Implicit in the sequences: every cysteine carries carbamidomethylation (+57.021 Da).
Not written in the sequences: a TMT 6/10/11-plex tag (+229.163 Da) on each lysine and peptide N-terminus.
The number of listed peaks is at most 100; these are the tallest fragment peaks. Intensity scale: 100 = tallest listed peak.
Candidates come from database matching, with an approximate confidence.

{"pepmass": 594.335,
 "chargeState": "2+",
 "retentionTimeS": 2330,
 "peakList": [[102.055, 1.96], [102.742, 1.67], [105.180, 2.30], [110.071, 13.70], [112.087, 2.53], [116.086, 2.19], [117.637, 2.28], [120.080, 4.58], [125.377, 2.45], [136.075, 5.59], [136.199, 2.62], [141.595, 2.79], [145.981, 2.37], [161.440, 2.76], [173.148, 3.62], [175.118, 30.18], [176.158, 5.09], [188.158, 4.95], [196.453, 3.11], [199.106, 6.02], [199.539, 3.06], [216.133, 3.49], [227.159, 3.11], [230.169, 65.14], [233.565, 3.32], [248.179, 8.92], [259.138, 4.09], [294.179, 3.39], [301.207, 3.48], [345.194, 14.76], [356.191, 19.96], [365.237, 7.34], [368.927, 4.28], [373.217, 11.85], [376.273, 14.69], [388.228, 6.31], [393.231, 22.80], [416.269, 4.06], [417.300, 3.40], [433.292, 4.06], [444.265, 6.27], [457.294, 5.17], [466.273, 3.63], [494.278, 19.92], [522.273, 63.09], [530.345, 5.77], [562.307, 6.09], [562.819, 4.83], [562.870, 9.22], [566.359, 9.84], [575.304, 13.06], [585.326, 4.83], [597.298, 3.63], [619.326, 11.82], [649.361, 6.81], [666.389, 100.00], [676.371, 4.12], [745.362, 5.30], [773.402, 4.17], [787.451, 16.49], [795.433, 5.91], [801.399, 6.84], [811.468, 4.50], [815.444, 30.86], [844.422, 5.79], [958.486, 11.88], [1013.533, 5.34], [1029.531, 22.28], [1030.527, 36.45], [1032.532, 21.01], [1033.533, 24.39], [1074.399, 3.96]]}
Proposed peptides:
  YEPPVPTR (prob. 0.98)
Molecular formula: C52[13C]4H87N12[15N]O15; Calculated monoisotopic mass: 1186.6549 Da; Cleavages seen: 5 of 7; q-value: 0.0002; Source protein: AAA+ ATPase domain-containing protein (PSMC1, A0ABI7X944); Organism: Felis catus
Peak assignments:
666.389  y6
230.169  cleaved tag
522.273  b2
815.444  b5
175.118  y1
393.231  b1
356.191  y3-NH3
494.278  a2
787.451  a5
373.217  y3
619.326  b3
365.237  a1
649.361  y6-NH3
199.106  int PT
795.433  y7
136.075  Y immonium
585.326  prec-H2O(2+)
259.138  y2-NH3
294.179  int PPV
112.087  R-NH3 immonium
102.055  E immonium

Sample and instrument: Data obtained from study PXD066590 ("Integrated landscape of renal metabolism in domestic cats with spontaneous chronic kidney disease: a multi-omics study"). Species of origin: Felis catus. Experimental condition: material: kidney cortex. Cleavage enzyme: trypsin. MS instrument: Orbitrap Fusion Lumos.